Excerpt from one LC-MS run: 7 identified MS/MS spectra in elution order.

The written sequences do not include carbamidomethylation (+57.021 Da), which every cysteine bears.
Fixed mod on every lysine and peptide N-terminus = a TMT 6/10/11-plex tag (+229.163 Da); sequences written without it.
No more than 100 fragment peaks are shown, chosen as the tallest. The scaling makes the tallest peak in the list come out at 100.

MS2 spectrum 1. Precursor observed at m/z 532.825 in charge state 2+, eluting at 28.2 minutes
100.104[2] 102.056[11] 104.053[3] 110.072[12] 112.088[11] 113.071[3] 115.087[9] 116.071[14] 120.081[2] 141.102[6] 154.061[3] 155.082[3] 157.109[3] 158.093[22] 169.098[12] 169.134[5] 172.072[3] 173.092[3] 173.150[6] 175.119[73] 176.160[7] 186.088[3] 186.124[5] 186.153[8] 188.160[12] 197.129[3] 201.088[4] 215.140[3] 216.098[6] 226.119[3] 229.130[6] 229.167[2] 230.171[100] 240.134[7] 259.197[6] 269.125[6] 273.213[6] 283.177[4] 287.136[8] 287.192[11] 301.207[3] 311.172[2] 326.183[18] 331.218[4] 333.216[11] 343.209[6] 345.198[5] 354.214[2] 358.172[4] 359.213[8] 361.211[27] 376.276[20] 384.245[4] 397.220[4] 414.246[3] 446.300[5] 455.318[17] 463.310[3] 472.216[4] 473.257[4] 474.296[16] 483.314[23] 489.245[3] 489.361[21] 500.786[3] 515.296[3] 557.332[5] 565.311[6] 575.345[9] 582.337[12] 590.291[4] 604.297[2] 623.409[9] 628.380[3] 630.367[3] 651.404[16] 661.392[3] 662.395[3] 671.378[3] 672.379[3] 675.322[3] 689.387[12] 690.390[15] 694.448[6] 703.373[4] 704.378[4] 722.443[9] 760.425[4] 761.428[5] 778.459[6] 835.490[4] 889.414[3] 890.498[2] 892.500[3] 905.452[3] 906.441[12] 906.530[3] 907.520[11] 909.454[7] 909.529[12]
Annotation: 175.119 (y1); 343.209 (y3); 414.246 (y4); 582.337 (y6); 778.459 (y8); 287.192 (b1); 384.245 (b2); 483.314 (b3); 651.404 (b5); 722.443 (b6); 157.109 (y1-H2O); 158.093 (y1-NH3); 229.130 (y2-NH3); 326.183 (y3-NH3); 397.220 (y4-NH3); 565.311 (y6-NH3); 761.428 (y8-NH3); 259.197 (a1); 455.318 (a3); 623.409 (a5); 694.448 (a6); 240.134 (int(PAA)); 311.172 (int(AAPA)); 112.088 (R-NH3 immonium); 230.171 (intact tag)
Best hit: GPVPAAPAR
Estimated probability: 0.99
Monoisotopic mass: 1063.6341 Da; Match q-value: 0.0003

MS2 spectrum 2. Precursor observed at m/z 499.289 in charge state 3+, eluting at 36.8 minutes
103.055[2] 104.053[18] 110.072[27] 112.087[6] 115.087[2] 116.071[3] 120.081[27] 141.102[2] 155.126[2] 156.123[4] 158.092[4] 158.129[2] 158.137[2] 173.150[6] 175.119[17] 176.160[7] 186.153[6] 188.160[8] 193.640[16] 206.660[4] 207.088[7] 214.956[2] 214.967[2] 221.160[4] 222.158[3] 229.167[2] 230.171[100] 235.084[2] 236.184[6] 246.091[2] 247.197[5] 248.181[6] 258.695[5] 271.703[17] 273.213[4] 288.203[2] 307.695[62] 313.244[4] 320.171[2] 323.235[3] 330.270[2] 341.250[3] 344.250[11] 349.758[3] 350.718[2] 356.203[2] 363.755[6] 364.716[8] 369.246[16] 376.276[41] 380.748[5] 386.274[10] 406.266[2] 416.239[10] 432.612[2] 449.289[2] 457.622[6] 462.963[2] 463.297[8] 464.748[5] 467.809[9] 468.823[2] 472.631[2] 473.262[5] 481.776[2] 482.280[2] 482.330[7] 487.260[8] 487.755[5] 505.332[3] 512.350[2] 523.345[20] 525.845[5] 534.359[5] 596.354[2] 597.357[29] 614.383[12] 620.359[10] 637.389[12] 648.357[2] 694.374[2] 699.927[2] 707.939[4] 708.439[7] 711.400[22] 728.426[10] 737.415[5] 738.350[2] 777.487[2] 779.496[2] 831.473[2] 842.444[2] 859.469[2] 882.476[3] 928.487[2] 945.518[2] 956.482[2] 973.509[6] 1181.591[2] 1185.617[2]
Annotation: 376.276 (y1); 523.345 (y2); 637.389 (y3); 882.476 (y5); 386.274 (b1); 193.640 (b1^2); 614.383 (b3); 307.695 (b3^2); 728.426 (b4); 364.716 (b4^2); 859.469 (b5); 973.509 (b6); 487.260 (b6^2); 505.332 (y2-H2O); 620.359 (y3-NH3); 482.330 (b2-NH3); 597.357 (b3-NH3); 711.400 (b4-NH3); 356.203 (b4-NH3^2); 842.444 (b5-NH3); 956.482 (b6-NH3); 831.473 (a5); 945.518 (a6); 246.091 (int(NM)); 104.053 (M immonium); 112.087 (R-NH3 immonium); 120.081 (F immonium); 230.171 (intact tag)
Best hit: RLDNMNFK
Estimated probability: 0.99
Monoisotopic mass: 1494.8383 Da; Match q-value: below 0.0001

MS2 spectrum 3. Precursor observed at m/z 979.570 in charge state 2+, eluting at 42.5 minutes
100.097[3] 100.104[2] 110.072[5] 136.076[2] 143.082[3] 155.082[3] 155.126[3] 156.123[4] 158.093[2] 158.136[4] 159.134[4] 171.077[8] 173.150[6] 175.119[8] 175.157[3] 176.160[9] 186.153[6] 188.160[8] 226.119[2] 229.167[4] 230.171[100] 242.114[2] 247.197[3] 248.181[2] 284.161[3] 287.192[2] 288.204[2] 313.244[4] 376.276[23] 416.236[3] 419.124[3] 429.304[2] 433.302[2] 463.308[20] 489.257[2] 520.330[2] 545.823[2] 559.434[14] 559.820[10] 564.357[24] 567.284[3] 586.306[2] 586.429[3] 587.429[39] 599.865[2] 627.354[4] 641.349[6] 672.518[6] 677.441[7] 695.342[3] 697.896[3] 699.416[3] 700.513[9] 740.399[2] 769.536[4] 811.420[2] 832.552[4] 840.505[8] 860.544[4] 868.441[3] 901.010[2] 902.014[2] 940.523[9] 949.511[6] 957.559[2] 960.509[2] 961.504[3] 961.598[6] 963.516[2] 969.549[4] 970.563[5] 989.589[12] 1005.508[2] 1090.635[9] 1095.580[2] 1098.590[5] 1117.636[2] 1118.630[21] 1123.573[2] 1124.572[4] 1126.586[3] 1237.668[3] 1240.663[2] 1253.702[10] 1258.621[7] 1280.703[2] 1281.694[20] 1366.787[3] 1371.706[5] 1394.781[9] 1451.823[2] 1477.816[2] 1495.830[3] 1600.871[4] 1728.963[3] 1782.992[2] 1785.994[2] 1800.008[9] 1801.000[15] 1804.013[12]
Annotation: 376.276 (y1); 463.308 (y2); 564.357 (y3); 677.441 (y4); 840.505 (y5); 969.549 (y6); 1098.590 (y7); 1258.621 (y8); 1371.706 (y9); 587.429 (b1); 700.513 (b2); 860.544 (b3); 989.589 (b4); 1118.630 (b5); 559.820 (b5^2); 1281.694 (b6); 641.349 (b6^2); 1394.781 (b7); 697.896 (b7^2); 1495.830 (b8); 1477.816 (b8-H2O); 559.434 (a1); 672.518 (a2); 832.552 (a3); 961.598 (a4); 1090.635 (a5); 1253.702 (a6); 1366.787 (a7); 970.563 (prec-H2O^2); 419.124 (int(CEE)); 136.076 (Y immonium); 230.171 (intact tag)
Best hit: KICEEYITSK
Estimated probability: 0.99
Monoisotopic mass: 1957.1163 Da; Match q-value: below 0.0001

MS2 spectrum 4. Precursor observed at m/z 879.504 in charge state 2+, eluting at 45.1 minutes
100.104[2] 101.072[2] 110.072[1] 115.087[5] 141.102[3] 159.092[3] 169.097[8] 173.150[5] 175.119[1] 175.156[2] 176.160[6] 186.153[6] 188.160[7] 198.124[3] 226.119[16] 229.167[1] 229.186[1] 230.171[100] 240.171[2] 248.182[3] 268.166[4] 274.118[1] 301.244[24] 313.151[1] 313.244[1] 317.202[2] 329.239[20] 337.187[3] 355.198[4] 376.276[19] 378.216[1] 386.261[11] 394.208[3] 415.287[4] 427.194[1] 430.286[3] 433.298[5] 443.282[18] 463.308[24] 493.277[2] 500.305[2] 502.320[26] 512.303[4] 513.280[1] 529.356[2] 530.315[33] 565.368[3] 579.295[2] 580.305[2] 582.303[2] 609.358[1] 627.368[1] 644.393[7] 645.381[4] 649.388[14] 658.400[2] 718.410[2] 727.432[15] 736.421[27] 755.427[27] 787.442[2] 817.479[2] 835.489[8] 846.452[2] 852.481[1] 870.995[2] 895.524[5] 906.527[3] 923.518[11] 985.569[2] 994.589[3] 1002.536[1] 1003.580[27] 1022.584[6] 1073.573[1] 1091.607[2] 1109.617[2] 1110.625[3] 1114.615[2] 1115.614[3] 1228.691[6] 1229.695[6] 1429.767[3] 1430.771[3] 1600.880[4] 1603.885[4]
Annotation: 376.276 (y1); 463.308 (y2); 649.388 (y3); 736.421 (y4); 835.489 (y5); 906.527 (y6); 1003.580 (y7); 1228.691 (y9); 1429.767 (y12); 329.239 (b1); 386.261 (b2); 443.282 (b3); 530.315 (b4); 627.368 (b5); 755.427 (b6); 852.481 (b7); 923.518 (b8); 1022.584 (b9); 1109.617 (b10); 718.410 (y4-H2O); 817.479 (y5-H2O); 985.569 (y7-H2O); 1114.615 (y8-NH3); 512.303 (b4-H2O); 609.358 (b5-H2O); 1091.607 (b10-H2O); 301.244 (a1); 415.287 (a3); 502.320 (a4); 727.432 (a6); 895.524 (a8); 994.589 (a9); 870.995 (prec-NH3^2); 141.102 (int(PA-CO)); 169.097 (int(PA)); 198.124 (int(PQ-CO)); 226.119 (int(PQ)); 268.166 (int(PAV)); 274.118 (int(SW)); 313.151 (int(SPQ)); 355.198 (int(PAVS)); 394.208 (int(PQPA)); 493.277 (int(PQPAV)); 101.072 (Q immonium); 159.092 (W immonium); 230.171 (intact tag); 1110.625 (b10 isotope); 1115.614 (y8-NH3 isotope); 1229.695 (y9 isotope); 1430.771 (y12 isotope)
Best hit: VGGSPQPAVSWSK
Estimated probability: 0.99
Monoisotopic mass: 1756.9878 Da; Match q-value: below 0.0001

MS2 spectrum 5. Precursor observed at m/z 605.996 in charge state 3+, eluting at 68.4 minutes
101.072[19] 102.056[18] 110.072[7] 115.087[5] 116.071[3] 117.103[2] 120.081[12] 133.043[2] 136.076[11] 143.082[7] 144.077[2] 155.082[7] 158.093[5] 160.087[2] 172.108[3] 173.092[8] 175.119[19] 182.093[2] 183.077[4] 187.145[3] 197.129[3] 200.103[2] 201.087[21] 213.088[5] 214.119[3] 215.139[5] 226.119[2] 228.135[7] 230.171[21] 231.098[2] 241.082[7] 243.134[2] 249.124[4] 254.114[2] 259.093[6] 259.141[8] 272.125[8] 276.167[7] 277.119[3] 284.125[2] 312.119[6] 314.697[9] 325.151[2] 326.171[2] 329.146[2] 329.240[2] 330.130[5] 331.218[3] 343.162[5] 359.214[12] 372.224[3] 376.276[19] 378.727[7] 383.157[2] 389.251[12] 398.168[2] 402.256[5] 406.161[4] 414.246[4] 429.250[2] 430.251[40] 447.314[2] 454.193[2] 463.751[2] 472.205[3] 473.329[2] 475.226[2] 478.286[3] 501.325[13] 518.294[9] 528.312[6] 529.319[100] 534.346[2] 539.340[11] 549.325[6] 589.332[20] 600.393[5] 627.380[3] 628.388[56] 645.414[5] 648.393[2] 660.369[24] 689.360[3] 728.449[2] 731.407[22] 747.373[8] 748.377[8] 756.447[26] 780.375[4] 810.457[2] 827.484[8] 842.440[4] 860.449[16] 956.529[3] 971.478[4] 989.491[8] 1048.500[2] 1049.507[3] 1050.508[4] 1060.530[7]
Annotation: 175.119 (y1); 276.167 (y2); 389.251 (y3); 518.294 (y4); 589.332 (y5); 660.369 (y6); 731.407 (y7); 860.449 (y8); 989.491 (y9); 1060.530 (y10); 359.214 (b1); 430.251 (b2); 529.319 (b3); 628.388 (b4); 756.447 (b5); 827.484 (b6); 956.529 (b7); 158.093 (y1-NH3); 259.141 (y2-NH3); 372.224 (y3-NH3); 842.440 (y8-H2O); 971.478 (y9-H2O); 810.457 (b6-NH3); 331.218 (a1); 402.256 (a2); 501.325 (a3); 600.393 (a4); 728.449 (a5); 115.087 (int(AA-CO)); 143.082 (int(AA)); 172.108 (int(QA-CO)); 173.092 (int(AE-CO)); 183.077 (int(AE-H2O)); 187.145 (int(IT-CO)); 197.129 (int(IT-H2O)); 200.103 (int(QA)); 201.087 (int(AE)); 214.119 (int(AAA)); 215.139 (int(IT)); 228.135 (int(VQ)); 231.098 (int(EE-CO)); 241.082 (int(EE-H2O)); 243.134 (int(EI)); 254.114 (int(EAA-H2O)); 259.093 (int(EE)); 272.125 (int(EAA)); 312.119 (int(AEE-H2O)); 329.146 (int(QAE)); 330.130 (int(AEE)); 343.162 (int(EAAA)); 101.072 (Q immonium); 102.056 (E immonium); 230.171 (intact tag)
Best hit: EAVVQAEEAAAEITR
Estimated probability: 0.99
Monoisotopic mass: 1814.9577 Da; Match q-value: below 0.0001

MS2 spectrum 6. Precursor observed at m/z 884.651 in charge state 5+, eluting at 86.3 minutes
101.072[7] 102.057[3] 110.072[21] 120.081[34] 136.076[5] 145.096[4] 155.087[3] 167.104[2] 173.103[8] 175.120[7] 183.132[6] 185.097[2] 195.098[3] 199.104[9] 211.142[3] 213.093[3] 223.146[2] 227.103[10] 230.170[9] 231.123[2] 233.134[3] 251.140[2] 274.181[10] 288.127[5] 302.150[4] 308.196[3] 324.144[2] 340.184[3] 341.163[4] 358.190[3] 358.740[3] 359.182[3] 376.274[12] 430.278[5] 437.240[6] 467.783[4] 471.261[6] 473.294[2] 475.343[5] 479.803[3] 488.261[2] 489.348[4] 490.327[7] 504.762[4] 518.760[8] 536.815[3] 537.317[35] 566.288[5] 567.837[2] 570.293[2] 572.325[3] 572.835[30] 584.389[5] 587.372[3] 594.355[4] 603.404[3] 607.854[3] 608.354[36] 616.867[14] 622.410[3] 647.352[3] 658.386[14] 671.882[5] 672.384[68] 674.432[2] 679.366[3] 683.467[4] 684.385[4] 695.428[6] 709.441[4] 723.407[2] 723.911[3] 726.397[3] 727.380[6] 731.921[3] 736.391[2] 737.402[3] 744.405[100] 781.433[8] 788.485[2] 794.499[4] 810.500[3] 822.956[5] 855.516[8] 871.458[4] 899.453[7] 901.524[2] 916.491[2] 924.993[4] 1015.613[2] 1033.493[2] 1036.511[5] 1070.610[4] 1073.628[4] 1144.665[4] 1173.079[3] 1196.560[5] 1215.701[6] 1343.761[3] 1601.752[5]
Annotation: 175.120 (y1); 647.352 (y5); 744.405 (y6); 1033.493 (y9); 1196.560 (y10); 1173.079 (y20^2); 358.740 (b2^2); 479.803 (b4^2); 1073.628 (b5); 537.317 (b5^2); 1144.665 (b6); 572.835 (b6^2); 1215.701 (b7); 608.354 (b7^2); 1343.761 (b8); 672.384 (b8^2); 781.433 (b10^2); 924.993 (b13^2); 726.397 (y6-H2O); 727.380 (y6-NH3); 737.402 (b9-NH3^2); 822.956 (b11-H2O^2); 211.142 (int(PL)); 227.103 (int(PE)); 308.196 (int(PPL)); 437.240 (int(EPPL)); 570.293 (int(PPFEV)); 679.366 (int(PPLEEL)); 101.072 (Q immonium); 110.072 (H immonium); 120.081 (F immonium); 136.076 (Y immonium); 230.170 (intact tag)
Best hit: KEIEDAAQFATADPEPPLEELGYHIYSSDPPFEVR
Estimated probability: 0.90
Monoisotopic mass: 4418.2000 Da; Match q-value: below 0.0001
Probable co-eluting peptide: QILVGDIGDTVEDPYTSFVK (3+, m/z 885.49): 376.274 (y1); 475.343 (y2); 622.410 (y3); 683.467 (b4); 709.441 (y4); 855.516 (b6); 1070.610 (y7)

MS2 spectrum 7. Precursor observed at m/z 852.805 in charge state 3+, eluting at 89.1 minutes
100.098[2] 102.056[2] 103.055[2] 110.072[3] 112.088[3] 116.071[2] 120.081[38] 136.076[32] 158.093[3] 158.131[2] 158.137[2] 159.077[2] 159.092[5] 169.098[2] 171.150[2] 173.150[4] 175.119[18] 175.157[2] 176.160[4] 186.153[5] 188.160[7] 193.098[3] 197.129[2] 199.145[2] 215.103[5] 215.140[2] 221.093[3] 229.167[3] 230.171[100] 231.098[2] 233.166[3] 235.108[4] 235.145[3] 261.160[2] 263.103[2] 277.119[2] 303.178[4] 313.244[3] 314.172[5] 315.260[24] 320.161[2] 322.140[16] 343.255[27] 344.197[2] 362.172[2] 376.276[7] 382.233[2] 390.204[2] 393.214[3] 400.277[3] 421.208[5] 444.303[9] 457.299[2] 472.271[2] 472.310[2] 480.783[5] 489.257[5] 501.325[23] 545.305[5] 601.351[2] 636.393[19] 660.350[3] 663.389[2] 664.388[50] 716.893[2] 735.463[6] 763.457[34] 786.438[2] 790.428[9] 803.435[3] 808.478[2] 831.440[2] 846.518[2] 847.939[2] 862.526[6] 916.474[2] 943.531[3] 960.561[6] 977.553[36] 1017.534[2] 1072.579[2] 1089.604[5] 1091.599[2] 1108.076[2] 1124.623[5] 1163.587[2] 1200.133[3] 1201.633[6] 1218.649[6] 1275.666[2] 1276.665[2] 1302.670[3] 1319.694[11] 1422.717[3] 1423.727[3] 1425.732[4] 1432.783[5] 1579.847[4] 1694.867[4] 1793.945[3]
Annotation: 175.119 (y1); 303.178 (y2); 489.257 (y3); 846.518 (y4); 960.561 (y5); 480.783 (y5^2); 1089.604 (y6); 545.305 (y6^2); 1218.649 (y7); 1319.694 (y8); 660.350 (y8^2); 1432.783 (y9); 716.893 (y9^2); 1579.847 (y10); 790.428 (y10^2); 1694.867 (y11); 847.939 (y11^2); 1793.945 (y12); 343.255 (b1); 444.303 (b2); 501.325 (b3); 664.388 (b4); 763.457 (b5); 862.526 (b6); 977.553 (b7); 1124.623 (b8); 158.093 (y1-NH3); 943.531 (y5-NH3); 472.271 (y5-NH3^2); 1072.579 (y6-NH3); 1302.670 (y8-NH3); 315.260 (a1); 636.393 (a4); 735.463 (a5); 159.077 (int(TG)); 171.150 (int(VV-CO)); 193.098 (int(GY-CO)); 197.129 (int(LT-H2O)); 199.145 (int(VV)); 215.103 (int(VD)); 215.140 (int(LT)); 221.093 (int(GY)); 231.098 (int(TE)); 233.166 (int(FL-CO)); 235.108 (int(DF-CO)); 261.160 (int(FL)); 263.103 (int(DF)); 314.172 (int(VVD)); 320.161 (int(GYV)); 322.140 (int(TGY)); 362.172 (int(VDF)); 421.208 (int(TGYV)); 472.310 (int(NK)); 601.351 (int(ENK)); 102.056 (E immonium); 112.088 (R-NH3 immonium); 120.081 (F immonium); 136.076 (Y immonium); 159.092 (W immonium); 230.171 (intact tag)
Best hit: ITGYVVDFLTEENKWQR
Estimated probability: 0.99
Monoisotopic mass: 2555.3790 Da; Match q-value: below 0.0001

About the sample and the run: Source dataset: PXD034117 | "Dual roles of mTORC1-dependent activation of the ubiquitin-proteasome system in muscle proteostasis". Organism(s): Mus musculus. Proteomics of mouse muscle with chronic mTORC1 stimulation through muscle-specific Tsc1 deletion, with or without PKB/Akt stimulation, compared with controls. The study tests how mTORC1 drives ubiquitin-proteasome system stimulation and muscle atrophy. Experimental condition: material: skeletal muscle. The digestion used trypsin. The spectra were recorded on Q Exactive HF.